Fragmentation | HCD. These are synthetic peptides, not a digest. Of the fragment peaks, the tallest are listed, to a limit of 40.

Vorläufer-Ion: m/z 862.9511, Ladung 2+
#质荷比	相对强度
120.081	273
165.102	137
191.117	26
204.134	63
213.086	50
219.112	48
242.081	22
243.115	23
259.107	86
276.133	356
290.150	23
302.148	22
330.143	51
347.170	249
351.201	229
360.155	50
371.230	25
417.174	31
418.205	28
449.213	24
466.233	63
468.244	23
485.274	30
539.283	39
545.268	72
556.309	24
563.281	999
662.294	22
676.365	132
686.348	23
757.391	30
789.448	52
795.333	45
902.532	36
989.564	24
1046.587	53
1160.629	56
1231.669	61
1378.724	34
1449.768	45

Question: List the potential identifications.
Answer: FQAFANGSLLIPDFGK
P(correct): 99%

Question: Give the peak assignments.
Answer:
* 120.08 = imm. F
* 191.12 = internal-AF-CO
* 204.13 = y2
* 213.09 = internal-PD
* 219.11 = internal-AF
* 259.11 = b2-NH3
* 276.13 = b2
* 290.15 = internal-AFA
* 330.14 = b3-NH3
* 347.17 = b3
* 351.20 = y3
* 360.16 = internal-PDF
* 371.23 = internal-GSLL
* 417.17 = internal-PDFG
* 418.21 = internal-QAFA
* 466.23 = y4
* 545.27 = y5-H2O
* 563.28 = y5
* 662.29 = b6-NH3
* 676.37 = y6
* 789.45 = y7
* 902.53 = y8
* 989.56 = y9
* 1046.59 = y10
* 1160.63 = y11
* 1231.67 = y12
* 1378.72 = y13
* 1449.77 = y14